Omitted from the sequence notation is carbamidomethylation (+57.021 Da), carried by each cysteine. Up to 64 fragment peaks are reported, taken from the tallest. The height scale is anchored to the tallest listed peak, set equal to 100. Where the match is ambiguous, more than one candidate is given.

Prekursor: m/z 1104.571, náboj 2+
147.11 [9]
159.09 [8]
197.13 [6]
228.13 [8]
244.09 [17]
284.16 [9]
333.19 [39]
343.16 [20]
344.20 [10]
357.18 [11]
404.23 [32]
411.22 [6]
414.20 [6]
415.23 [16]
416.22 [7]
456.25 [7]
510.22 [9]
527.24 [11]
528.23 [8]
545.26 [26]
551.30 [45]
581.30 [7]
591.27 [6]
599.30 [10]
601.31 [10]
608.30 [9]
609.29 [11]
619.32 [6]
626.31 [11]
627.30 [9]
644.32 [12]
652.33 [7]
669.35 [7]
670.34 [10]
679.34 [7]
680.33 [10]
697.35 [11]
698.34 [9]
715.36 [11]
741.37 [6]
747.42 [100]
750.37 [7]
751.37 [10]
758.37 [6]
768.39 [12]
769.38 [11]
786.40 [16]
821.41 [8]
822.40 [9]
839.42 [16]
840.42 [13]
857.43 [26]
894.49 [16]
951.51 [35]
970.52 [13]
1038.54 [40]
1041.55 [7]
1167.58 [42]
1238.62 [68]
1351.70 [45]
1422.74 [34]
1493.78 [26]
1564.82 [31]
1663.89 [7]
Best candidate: STLNEVAAALAESGFPVFAWK
Certainty: 0.99
Monoisotopic mass: 2207.1263 Da
From protein: Adenosylhomocysteinase 3 (AHCYL2, Q96HN2)
Taxon: Homo sapiens
Labelled peaks:
y1: 147.11
y2: 333.19
y3: 404.23
y4: 551.30
y6: 747.42
y7: 894.49
y8: 951.51
y9: 1038.54
y10: 1167.58
y11: 1238.62
y12: 1351.70
y13: 1422.74
y14: 1493.78
y15: 1564.82
y16: 1663.89
b4: 416.22
b5: 545.26
b6: 644.32
b7: 715.36
b8: 786.40
b9: 857.43
b10: 970.52
b11: 1041.55
b3-H2O: 284.16
b5-H2O: 527.24
b5-NH3: 528.23
b6-H2O: 626.31
b6-NH3: 627.30
b7-H2O: 697.35
b7-NH3: 698.34
b8-H2O: 768.39
b8-NH3: 769.38
b9-H2O: 839.42
b9-NH3: 840.42
int(PV): 197.13
int(LN): 228.13
int(NE): 244.09
int(NEV): 343.16
int(FPV): 344.20
int(LNE): 357.18
int(PVFA): 415.23
int(LNEV): 456.25
int(PVFAW): 601.31
immonium W: 159.09

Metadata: Organism(s): Homo sapiens. Fragmentation: HCD.